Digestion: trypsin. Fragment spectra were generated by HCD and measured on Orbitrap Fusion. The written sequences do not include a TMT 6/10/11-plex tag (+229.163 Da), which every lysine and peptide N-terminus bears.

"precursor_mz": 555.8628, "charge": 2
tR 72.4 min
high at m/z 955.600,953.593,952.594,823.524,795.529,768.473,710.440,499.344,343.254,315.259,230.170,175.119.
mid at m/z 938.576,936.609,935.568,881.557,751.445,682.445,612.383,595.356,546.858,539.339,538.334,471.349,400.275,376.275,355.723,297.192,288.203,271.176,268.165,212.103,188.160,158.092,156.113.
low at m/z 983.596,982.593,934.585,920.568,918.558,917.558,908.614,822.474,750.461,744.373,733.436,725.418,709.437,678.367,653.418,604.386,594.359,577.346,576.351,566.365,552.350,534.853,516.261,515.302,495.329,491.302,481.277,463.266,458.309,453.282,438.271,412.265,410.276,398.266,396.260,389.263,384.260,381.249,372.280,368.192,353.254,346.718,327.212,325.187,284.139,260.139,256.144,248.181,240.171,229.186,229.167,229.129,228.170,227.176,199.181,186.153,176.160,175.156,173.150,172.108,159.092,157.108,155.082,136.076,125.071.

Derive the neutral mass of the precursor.
Neutral mass: 1109.711 Da; formula: (m/z − 1.00728) × 2.

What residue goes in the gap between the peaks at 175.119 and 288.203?
Between the peaks lies a gap of 113.084, matching leucine or isoleucine (L/I), for which the residue mass is 113.084.

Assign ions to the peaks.
175.119 -> y_1 +R, 288.203 -> y_2 +L, 458.309 -> y_4 +GI, 612.383 -> y_6 +GP, 768.473 -> y_8 +GV, 343.254 -> b_1 +I, 400.275 -> b_2 +G, 499.344 -> b_3 +V, 653.418 -> b_5 +GP, 710.440 -> b_6 +G, 823.524 -> b_7 +I, 936.609 -> b_8 +L, 157.108 -> y_1-H2O, 158.092 -> y_1-NH3, 271.176 -> y_2-NH3, 384.260 -> y_3-NH3, 538.334 -> y_5-NH3, 595.356 -> y_6-NH3, 751.445 -> y_8-NH3, 315.259 -> a_1, 372.280 -> a_2, 471.349 -> a_3, 682.445 -> a_6, 795.529 -> a_7, 908.614 -> a_8, 546.858 -> prec-H2O++, 155.082 -> GP internal, 199.181 -> IL-CO internal, 212.103 -> GPG internal, 227.176 -> IL internal, 268.165 -> PGI internal, 325.187 -> GPGI internal, 381.249 -> PGIL internal, 230.170 -> whole tag

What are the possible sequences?
IGVGPGILR
Certainty: 0.99

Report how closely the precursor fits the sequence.
A theoretical m/z of 555.8635 puts the error at -1.2 ppm.

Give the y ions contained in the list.
y1, y2, y4, y6 and y8.